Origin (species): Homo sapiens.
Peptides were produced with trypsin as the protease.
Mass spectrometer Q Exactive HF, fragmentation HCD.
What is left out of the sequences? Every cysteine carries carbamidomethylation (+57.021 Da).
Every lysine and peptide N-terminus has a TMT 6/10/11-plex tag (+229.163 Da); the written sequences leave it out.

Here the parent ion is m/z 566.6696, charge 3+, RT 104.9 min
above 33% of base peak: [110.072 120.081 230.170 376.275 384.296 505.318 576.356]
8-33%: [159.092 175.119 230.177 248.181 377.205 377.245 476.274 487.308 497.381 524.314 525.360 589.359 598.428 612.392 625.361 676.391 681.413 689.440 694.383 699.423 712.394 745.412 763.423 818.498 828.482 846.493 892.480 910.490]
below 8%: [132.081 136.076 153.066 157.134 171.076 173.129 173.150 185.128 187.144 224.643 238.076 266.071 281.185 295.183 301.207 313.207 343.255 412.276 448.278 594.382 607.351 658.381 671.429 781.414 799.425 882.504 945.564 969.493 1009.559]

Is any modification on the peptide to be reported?
Yes. Present: oxidation on M1.

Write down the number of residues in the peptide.
Residues: 11.

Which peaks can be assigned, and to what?
376.275 (y(1)), 505.318 (y(2)), 576.356 (y(3)), 689.440 (y(4)), 377.205 (b(1)), 476.274 (b(2)), 589.359 (b(3)), 676.391 (b(4)), 763.423 (b(5)), 910.490 (b(6)), 1009.559 (b(7)), 487.308 (y(2)-H2O), 671.429 (y(4)-H2O), 412.276 (b(2)-CH4SO), 525.360 (b(3)-CH4SO), 612.392 (b(4)-CH4SO), 658.381 (b(4)-H2O), 699.423 (b(5)-CH4SO), 745.412 (b(5)-H2O), 846.493 (b(6)-CH4SO), 892.480 (b(6)-H2O), 945.564 (b(7)-CH4SO), 448.278 (a(2)), 157.134 (internal-LA-CO), 185.128 (internal-LA), 120.081 (F immonium), 230.170 (cleaved tag)

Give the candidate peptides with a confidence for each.
#1 M[Oxidation]VLSSFVLAEK, 0.99